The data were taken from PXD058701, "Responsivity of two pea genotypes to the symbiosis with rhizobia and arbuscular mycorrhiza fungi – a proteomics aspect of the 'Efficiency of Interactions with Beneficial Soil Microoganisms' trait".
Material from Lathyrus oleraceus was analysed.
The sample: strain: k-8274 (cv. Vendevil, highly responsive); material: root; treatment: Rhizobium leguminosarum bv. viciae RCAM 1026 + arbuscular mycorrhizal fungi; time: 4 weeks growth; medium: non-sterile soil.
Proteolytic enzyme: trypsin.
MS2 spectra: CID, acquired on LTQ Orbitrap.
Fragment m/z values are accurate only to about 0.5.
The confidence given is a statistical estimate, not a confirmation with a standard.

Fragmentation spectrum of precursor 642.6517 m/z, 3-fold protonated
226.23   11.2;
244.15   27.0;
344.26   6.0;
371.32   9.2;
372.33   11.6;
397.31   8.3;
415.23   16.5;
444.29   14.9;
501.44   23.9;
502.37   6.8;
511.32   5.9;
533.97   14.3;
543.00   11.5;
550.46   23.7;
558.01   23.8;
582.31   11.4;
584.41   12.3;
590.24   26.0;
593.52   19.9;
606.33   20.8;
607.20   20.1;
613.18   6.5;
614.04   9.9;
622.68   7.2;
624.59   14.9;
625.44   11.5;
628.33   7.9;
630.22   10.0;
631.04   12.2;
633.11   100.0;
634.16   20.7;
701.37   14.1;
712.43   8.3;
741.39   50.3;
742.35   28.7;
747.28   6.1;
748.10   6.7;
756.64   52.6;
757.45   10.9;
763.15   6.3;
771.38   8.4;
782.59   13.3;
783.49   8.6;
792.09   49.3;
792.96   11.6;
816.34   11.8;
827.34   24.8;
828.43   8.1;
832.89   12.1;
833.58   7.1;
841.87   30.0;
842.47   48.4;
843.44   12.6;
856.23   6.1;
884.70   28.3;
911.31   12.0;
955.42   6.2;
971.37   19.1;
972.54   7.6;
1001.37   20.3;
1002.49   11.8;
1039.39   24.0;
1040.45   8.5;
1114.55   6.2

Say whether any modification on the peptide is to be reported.
None.

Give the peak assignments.
y2	244.15
y4	444.29
y7	741.39
y7²⁺	371.32
y8	842.47
y9	971.37
y10²⁺	550.46
y14²⁺	756.64
y15²⁺	792.09
y16²⁺	856.23
y17²⁺	884.70
y17³⁺	590.24
b4	344.26
b5	415.23
b8	712.43
b9	827.34
b10	955.42
b11²⁺	543.00
b12²⁺	593.52
b17²⁺	841.87
y2-H2O	226.23
y14-H2O²⁺	747.28
b5-H2O	397.31
b11-H2O²⁺	533.97
b13-H2O²⁺	633.11
b17-H2O²⁺	832.89
y7 13C	742.35
b9 13C	828.43
y8 13C	843.44
y9 13C	972.54

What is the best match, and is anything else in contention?
SAGKAPEADKETPAEAEPK
Match confidence: 99%

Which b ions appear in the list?
b4, b5, b8, b9, b10, b11, b12 and b17.

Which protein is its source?
Uncharacterized protein (KIW84_070281, A0A9D4VH50, Pisum sativum), residues 198 to 216.

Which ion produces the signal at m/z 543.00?
m/z 543.00 is due to b11²⁺, that is, the first 11 residues (SAGKAPEADKE), charge 2+.